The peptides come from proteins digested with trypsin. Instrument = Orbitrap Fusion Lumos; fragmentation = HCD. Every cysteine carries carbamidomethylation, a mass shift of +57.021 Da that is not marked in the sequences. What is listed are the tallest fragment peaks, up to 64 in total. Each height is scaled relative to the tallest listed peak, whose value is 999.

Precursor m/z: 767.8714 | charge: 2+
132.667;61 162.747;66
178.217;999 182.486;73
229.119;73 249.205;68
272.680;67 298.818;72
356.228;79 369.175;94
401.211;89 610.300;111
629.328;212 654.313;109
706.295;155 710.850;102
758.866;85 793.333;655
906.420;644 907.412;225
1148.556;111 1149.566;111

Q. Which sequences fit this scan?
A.
  LDSAK(+114.04)LSSDQNDK: 99%

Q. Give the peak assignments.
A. 229.119 is b2, 356.228 is int(K(+114.04)L), 369.175 is b4-H2O, 610.300 is y10++, 629.328 is b5, 706.295 is y6, 758.866 is precursor-H2O++, 793.333 is y7, 906.420 is y8, 1148.556 is y9, 1149.566 is y9 iso1

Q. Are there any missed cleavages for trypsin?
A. No.